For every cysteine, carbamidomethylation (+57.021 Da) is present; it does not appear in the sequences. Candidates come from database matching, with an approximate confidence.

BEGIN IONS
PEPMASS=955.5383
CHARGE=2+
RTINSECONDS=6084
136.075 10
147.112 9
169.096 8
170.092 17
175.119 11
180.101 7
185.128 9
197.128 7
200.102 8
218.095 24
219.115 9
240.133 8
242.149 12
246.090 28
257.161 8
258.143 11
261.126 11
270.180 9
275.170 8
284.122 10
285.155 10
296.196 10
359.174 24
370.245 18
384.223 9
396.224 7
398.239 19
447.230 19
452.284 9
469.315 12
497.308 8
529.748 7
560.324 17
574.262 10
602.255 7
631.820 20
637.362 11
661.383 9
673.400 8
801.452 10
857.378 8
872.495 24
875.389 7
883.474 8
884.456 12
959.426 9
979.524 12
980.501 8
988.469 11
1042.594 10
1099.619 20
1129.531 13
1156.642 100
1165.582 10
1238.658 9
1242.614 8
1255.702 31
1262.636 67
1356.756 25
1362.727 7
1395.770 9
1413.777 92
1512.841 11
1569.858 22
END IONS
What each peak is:
  175.119 y(1)
  185.128 int(LA)
  200.102 int(AQ)
  240.133 int(VGT-H2O)
  242.149 int(QI)
  258.143 int(VGT)
  270.180 b(3)
  285.155 int(AGVG)
  370.245 a(5)
  398.239 b(5)
  447.230 y(4)
  469.315 a(6)
  497.308 b(6)
  637.362 b(8)-H2O
  673.400 y(6)
  801.452 y(7)
  872.495 y(8)
  1042.594 y(10)
  1099.619 y(11)
  1156.642 y(12)
  1255.702 y(13)
  1356.756 y(14)
  1395.770 y(15)-H2O
  1413.777 y(15)
  1512.841 y(16)
  1569.858 y(17)
Proposed sequence: VGLAGVGTVGGGIAQILSGQR, fairly confident
Molecular formula: C82H144N26O26 | Calculated mass: 1909.0745 Da | Mass error: -6.5 ppm | Backbone bonds with an ion: 14 of 20 | Order not fixed by the main ion series: V1-L3, G12-I13, S18-Q20
Probably co-isolated: NMISGAAQADVALLM(ox)VPADGNFTTAIQK, 3+, precursor 955.15. Ions: y(1) 147.112, b(2) 246.090, y(2) 275.170, b(3) 359.174, b(6) 574.262, y(6) 661.383, b(10) 959.426, y(9) 979.524, b(12) 1129.531, y(11) 1165.582, b(13) 1242.614, y(12) 1262.636

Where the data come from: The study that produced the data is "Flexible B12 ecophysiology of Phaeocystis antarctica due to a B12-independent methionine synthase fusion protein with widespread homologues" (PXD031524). Sample source (organism): Phaeocystis antarctica. enzyme=trypsin. Spectra were acquired on Q Exactive.